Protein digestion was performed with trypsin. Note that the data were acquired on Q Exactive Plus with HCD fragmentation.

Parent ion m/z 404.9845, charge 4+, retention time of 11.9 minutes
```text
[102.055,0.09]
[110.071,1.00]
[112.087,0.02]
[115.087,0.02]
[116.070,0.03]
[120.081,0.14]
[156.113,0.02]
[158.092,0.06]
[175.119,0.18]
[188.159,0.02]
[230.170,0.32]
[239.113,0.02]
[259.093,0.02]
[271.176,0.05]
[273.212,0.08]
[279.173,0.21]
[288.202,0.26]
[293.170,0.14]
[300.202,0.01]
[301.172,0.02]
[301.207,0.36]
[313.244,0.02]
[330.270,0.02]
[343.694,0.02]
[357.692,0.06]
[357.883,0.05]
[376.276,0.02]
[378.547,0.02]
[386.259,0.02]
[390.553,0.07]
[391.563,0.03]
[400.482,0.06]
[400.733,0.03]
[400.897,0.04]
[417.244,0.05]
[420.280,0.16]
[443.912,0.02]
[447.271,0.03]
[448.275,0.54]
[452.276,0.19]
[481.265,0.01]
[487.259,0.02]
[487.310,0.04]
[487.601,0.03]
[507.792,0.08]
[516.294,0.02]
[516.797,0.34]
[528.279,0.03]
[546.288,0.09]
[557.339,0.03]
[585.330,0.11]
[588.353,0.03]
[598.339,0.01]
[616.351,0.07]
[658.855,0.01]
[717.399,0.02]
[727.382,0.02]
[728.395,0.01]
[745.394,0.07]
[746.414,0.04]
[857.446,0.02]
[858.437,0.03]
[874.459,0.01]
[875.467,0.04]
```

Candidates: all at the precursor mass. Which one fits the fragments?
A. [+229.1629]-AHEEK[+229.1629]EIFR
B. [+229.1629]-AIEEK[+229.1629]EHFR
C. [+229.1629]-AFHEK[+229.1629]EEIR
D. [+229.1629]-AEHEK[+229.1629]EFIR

Select C ([+229.1629]-AFHEK[+229.1629]EEIR).

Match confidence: confident
Annotation:
immonium E 102.06
immonium H 110.07
immonium R-17 112.09
immonium F 120.08
y1-17 158.09
y1 175.12
whole tag 230.17
internal EE 259.09
y2-17 271.18
a1 273.21
y2 288.20
b3^2 293.17
b1 301.21
b4^2 357.69
b5^3 357.88
y7^3 390.55
parent-18^4 400.48
parent-18^4 13C 400.73
b6^3 400.90
y3 417.24
a2 420.28
b7^3 443.91
b2 448.28
y5^2 452.28
internal EK[+229.1629] 487.31
y6-18^2 507.79
y6^2 516.80
y4-18 528.28
y4 546.29
a3 557.34
b3 585.33
internal EK[+229.1629]E-18 598.34
internal EK[+229.1629]E 616.35
y8^2 658.86
internal EK[+229.1629]EE 745.39